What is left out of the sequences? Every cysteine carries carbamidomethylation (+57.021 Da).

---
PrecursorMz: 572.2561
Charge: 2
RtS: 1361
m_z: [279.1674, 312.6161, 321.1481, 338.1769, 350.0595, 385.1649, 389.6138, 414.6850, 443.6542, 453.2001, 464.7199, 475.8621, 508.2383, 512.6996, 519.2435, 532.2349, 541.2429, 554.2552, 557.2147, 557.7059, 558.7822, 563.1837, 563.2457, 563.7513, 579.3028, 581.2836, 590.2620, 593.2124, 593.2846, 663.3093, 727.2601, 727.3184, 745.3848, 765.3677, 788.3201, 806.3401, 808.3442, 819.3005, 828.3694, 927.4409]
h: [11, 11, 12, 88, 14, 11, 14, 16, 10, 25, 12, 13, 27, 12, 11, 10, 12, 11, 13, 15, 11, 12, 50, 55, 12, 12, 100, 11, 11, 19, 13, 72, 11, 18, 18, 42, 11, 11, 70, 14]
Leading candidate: ESVTHHDYR
Certainty: 99%
Elemental formula: C48H70N16O17; Theoretical neutral mass: 1142.5105 Da; Error: -11.2 ppm; Share of listed intensity explained: 62%; Measured neutral mass: 1142.498 Da; Specificity: one end was not made by the enzyme
Peaks accounted for: 321.1481 y2-17 | 338.1769 y2 | 414.6850 y6^2 | 453.2001 y3 | 554.2552 b5 | 563.2457 precursor-18^2 | 563.7513 precursor-17^2 | 590.2620 y4 | 727.3184 y5 | 788.3201 b7-18 | 806.3401 b7 | 828.3694 y6 | 927.4409 y7

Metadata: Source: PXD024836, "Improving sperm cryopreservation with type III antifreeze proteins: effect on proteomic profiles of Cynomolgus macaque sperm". Sample details: organism: Macaca fascicularis; material: sperm. Digestion was done with trypsin. The instrument in this experiment was timsTOF Pro.